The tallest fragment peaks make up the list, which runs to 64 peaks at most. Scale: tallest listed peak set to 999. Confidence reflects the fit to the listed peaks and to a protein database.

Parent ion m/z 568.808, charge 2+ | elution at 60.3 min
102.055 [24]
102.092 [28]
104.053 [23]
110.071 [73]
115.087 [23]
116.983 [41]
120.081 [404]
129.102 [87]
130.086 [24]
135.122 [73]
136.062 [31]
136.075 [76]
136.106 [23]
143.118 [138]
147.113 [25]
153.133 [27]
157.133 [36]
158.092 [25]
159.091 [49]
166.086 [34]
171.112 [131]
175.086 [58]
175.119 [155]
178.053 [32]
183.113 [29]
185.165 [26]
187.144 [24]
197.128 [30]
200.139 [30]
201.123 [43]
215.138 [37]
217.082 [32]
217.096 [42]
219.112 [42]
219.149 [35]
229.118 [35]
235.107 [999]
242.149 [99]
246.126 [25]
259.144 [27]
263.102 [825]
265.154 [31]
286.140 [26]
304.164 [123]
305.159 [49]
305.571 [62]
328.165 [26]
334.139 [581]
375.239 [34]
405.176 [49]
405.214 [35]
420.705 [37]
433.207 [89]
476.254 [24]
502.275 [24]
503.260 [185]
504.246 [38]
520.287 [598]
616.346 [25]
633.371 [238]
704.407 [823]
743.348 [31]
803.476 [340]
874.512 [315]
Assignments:
  175.12 y1
  520.29 y4
  633.37 y5
  704.41 y6
  803.48 y7
  874.51 y8
  263.10 b2
  334.14 b3
  433.21 b4
  504.25 b5
  158.09 y1-NH3
  305.16 y2-NH3
  502.28 y4-H2O
  503.26 y4-NH3
  616.35 y5-NH3
  235.11 a2
  405.21 a4
  143.12 internal AV-CO
  171.11 internal AV
  219.11 internal FA
  242.15 internal AVA
  120.08 imm F
ID: DFAVAIPTFR
ID confidence: 0.99
Next best: none
Matched intensity: 79%
Bond coverage: 6 of 9
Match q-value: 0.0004
Protein match: Collagen alpha-3(VI) chain (Col6a3, E9PWQ3)
Organism: Mus musculus

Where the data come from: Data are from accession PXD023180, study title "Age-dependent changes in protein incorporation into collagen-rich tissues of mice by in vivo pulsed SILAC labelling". The material is from Mus musculus. Bone/cartilage: DTT/IAA, 4 M GuHCl, trypsin; plasma and cryomilled skin: urea/SDS extraction, methanol/chloroform precipitation, trypsin; C18 SPE. Nano-LC (50 cm EASY-Spray, 60 min gradient) on Orbitrap Fusion Lumos or Q Exactive HF. Experimental condition: treatment: pulsed SILAC heavy lysine diet. The peptides come from proteins digested with trypsin. Peptides were fragmented with HCD.